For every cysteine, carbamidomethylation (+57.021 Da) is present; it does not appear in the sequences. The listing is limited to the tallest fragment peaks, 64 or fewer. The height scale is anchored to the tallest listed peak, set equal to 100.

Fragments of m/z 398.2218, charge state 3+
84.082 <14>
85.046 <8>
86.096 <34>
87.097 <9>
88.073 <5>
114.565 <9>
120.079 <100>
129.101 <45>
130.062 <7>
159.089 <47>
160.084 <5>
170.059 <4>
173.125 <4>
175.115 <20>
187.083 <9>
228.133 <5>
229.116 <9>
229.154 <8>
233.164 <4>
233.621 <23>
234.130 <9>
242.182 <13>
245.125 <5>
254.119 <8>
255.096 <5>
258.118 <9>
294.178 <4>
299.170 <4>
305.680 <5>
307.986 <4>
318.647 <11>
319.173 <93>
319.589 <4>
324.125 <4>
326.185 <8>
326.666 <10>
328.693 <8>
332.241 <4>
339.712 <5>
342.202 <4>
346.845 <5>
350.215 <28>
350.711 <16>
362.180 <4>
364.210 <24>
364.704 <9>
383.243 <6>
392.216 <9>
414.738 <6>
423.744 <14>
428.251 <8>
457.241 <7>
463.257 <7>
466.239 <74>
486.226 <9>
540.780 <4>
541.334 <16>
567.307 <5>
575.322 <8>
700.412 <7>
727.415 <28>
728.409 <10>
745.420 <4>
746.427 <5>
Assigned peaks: imm L/I (86.096) | imm F (120.079) | imm W (159.089) | internal ID (229.116) | y4 2+ (233.621) | b2 (242.182) | y2-NH3 (245.125) | y3 (319.173) | y5 2+ (326.666) | y6 2+ (362.180) | b6 2+ (364.210) | p-H2O 3+ (392.216) | internal KIDA (428.251) | b8-H2O 2+ (457.241) | y4 (466.239) | b5 (541.334) | b6 (727.415)
Peptide candidates:
* LKIDAWFGSR - almost certain
Modified residues: none
Theoretical neutral mass: 1191.6400 Da
Precursor error: +3.0 ppm
Explained intensity: 56%
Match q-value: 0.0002
Precursor neutral mass: 1191.644 Da

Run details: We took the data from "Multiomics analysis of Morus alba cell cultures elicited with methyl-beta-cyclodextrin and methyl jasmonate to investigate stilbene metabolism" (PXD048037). Species sampled: Morus alba. Lyophilized cells washed, phenol protein extraction, methanol/ammonium acetate precipitation, trypsin digestion, C18 cleanup; Agilent 1290 UHPLC with AdvanceBio Peptide mapping column, 3-40% ACN gradient, 6550 iFunnel Q-TOF, Auto MS/MS top 20, label-free. Sample details: material: suspension culture cells; extract: total protein, phenol extraction, tryptic digest; time: 72 h. The proteins underwent trypsin digestion. Instrument and fragmentation method: 6550 iFunnel Q-TOF LC/MS, CID.